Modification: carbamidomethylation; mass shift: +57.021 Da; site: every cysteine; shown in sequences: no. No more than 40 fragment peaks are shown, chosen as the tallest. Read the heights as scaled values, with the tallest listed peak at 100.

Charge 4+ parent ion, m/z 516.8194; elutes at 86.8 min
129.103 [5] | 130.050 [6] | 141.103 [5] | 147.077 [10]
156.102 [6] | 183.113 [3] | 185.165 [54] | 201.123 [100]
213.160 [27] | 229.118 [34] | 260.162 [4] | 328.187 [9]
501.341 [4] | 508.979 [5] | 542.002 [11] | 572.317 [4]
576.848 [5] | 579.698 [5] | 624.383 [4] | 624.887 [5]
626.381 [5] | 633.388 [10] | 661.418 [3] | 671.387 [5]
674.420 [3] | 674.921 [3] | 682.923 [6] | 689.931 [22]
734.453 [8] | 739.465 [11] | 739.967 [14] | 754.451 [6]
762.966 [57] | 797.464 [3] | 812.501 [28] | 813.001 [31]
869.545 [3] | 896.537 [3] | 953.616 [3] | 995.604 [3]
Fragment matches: 147.077 -> y1+ | 260.162 -> y2+ | 501.341 -> y4+ | 953.616 -> y8+ | 734.453 -> y13++ | 762.966 -> y14++ | 508.979 -> y14+++ | 812.501 -> y15++ | 542.002 -> y15+++ | 579.698 -> y16+++ | 229.118 -> b2+ | 328.187 -> b3+ | 130.050 -> y1-NH3+ | 754.451 -> y14-NH3++ | 201.123 -> a2+ | 185.165 -> internal IV-CO | 213.160 -> internal IV | 813.001 -> y15++ M+1
Call: DIVLVGGSTRIPKVQKLLQ (0.50); alternatively DLVLVGGSTRIPKVQKLLQ (0.50)
I/L variants: identical fragment masses.

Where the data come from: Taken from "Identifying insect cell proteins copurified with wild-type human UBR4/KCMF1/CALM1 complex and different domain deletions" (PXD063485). This one is from Trichoplusia ni. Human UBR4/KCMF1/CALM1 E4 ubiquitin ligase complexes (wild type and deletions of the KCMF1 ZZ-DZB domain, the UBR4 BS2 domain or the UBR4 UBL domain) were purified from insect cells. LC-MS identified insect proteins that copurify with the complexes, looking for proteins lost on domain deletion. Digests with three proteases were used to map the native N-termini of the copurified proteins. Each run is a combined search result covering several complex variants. The sample: strain: High Five cells; material: purified recombinant human UBR4/KCMF1/CALM1 complex with copurified insect proteins; extract: HisTrap affinity and size-exclusion purification. The protease used was Asp-N. The spectra come from Orbitrap Exploris 480, and fragmentation was by HCD.